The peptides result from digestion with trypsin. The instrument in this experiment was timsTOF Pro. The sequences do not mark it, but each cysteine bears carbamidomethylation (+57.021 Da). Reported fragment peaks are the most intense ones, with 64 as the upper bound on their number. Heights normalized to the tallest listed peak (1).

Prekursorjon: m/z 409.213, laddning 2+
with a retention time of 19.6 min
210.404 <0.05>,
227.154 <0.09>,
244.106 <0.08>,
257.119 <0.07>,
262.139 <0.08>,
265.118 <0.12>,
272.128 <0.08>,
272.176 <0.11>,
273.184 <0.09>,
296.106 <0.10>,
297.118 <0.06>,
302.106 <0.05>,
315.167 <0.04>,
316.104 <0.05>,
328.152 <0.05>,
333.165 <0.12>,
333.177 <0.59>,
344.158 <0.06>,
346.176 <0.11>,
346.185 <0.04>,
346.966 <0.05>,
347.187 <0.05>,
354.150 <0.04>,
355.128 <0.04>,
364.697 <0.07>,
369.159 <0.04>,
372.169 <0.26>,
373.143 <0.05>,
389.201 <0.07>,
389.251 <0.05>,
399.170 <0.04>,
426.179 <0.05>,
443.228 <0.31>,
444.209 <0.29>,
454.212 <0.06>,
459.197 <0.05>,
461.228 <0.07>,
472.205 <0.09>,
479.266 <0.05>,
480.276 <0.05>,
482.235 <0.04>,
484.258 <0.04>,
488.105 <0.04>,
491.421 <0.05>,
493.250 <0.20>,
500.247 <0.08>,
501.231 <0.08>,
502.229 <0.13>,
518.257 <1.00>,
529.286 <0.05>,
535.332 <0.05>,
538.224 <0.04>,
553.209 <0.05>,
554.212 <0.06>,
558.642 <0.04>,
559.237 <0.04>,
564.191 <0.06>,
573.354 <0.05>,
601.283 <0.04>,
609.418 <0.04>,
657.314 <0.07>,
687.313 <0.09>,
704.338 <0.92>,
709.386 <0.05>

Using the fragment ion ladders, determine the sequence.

The neutral mass of the precursor (m/z 409.213, 2+) is 816.411 Da.

Reading from the C-terminal end, the y series starts at water plus a proton (19.018):
y2 262.139: +243.121 = maybe D + K, or R + S; order not shown
y3 333.177: +71.038 = A
y4 461.228: +128.051 = Q
y5 518.257: +57.029 = G
y6 704.338: +186.081 = W
The gap from the last y ion to the whole peptide (MH+) is 113.08, which corresponds to L/I

Putting the steps together: LWGQA[gap 243.121]. This is not a full sequence. Any L could be I.

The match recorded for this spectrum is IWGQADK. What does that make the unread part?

DK accounts for the 243.121 gap (calc. 243.122).
Calculated mass 816.413 Da; observed 816.411 Da.

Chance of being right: 99%
Fragment annotation: 262.139 (y2), 333.177 (y3), 461.228 (y4), 518.257 (y5), 704.338 (y6), 315.167 (y3-H2O), 443.228 (y4-H2O), 444.209 (y4-NH3), 500.247 (y5-H2O), 501.231 (y5-NH3), 687.313 (y6-NH3), 344.158 (y6-NH3++), 272.176 (a2), 244.106 (int(WG)), 372.169 (int(WGQ))